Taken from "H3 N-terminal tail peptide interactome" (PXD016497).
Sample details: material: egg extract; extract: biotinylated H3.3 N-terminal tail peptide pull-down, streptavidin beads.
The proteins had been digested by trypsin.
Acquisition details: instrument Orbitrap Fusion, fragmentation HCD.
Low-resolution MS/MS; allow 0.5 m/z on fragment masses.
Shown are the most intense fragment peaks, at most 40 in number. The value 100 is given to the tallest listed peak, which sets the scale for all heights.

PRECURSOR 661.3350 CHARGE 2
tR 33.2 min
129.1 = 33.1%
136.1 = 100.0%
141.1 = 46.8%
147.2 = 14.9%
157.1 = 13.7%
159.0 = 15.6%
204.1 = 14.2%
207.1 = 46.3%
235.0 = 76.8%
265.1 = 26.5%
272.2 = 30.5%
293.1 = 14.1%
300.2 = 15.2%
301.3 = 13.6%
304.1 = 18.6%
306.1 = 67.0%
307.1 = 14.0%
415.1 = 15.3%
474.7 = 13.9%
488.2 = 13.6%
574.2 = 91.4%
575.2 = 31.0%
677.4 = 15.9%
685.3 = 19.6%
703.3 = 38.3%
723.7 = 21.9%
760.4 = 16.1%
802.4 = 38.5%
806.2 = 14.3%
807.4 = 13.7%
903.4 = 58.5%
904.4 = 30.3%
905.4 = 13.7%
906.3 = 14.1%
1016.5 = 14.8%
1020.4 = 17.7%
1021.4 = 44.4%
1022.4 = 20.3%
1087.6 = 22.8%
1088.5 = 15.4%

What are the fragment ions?
y1 +K: 147.2
y2 +G: 204.1
y6: 574.2
y7 +E: 703.3
y8 +V: 802.4
y9 +T: 903.4
y10 +L: 1016.5
y11 +A: 1087.6
b2 +YA: 235.0
b3 +A: 306.1
y1-H2O: 129.1
y7-H2O: 685.3
a2: 207.1
y6 iso1: 575.2
y9 iso1: 904.4
y11 iso1: 1088.5

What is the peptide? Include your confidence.
1. YAALTVEPTGDGK (confident, 99%)

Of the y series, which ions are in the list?
y1, y2, y6, y7, y8, y9, y10 and y11.

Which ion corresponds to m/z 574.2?
Peak at m/z 574.2, assigned y6: the last 6 residues (PTGDGK), charge 1+.

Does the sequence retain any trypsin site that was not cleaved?
Missed sites: 0.